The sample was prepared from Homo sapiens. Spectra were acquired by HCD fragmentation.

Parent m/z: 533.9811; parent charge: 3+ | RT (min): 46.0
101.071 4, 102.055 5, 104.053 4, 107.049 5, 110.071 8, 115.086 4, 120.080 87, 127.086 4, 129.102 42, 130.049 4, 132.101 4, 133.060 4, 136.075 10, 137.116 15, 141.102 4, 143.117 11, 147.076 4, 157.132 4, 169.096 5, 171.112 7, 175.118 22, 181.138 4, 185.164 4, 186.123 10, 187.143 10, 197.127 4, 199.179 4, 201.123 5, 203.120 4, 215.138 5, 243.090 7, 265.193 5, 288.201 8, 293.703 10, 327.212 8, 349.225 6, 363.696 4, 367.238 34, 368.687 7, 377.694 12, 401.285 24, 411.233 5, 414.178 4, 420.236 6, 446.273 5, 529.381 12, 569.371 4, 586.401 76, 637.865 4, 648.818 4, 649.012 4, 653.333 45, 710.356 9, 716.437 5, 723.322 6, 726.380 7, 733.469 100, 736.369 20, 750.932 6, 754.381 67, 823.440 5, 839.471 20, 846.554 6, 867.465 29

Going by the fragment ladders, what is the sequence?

With m/z 533.9811 and charge 3+, the precursor has a neutral mass of 1598.921 Da.

y series, read from the C-terminus, starting from water plus a proton (19.018):
y1 175.118: +156.100 = R
y2 288.201: +113.083 = L/I
y3 401.285: +113.084 = L/I
y4 529.381: +128.096 = K
y5 586.401: +57.020 = G
y6 733.469: +147.068 = F
y7 846.554: +113.085 = L/I
How far from the last y ion to MH+? 753.37 = residues left unassigned

Stepping through the b ions from the N-terminus, beginning from a proton (1.007):
b2 171.112: +170.105 = a gap that fits A + V, or G + L/I (order open)
b3 327.212: +156.100 = R
b? 653.333: +326.121 = tentatively Y + Y
b? 754.381: +101.048 = T
b? 867.465: +113.084 = L/I

The steps fix [170.105]R[326.121]TLFGKLLR, where a mass stands for residues that they leave open. Each L may be isoleucine.

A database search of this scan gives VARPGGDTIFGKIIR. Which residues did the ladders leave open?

170.105: VA, 170.106 by calculation
326.121: PGGD, 326.123 by calculation
Total: 1598.926 Da calculated, 1598.921 Da from the precursor.

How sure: secure
Ion assignments: 175.118: y1, 288.201: y2, 401.285: y3, 529.381: y4, 265.193: y4^2, 586.401: y5, 293.703: y5^2, 733.469: y6, 367.238: y6^2, 846.554: y7, 750.932: y14^2, 171.112: b2, 327.212: b3, 653.333: b7, 754.381: b8, 377.694: b8^2, 867.465: b9, 569.371: y5-NH3, 716.437: y6-NH3, 736.369: b8-H2O, 368.687: b8-H2O^2, 143.117: a2, 839.471: a9, 186.123: int. GK, 187.143: int. TI-CO, 197.127: int. TI-H2O, 215.138: int. TI, 446.273: int. IFGK, 120.080: immonium F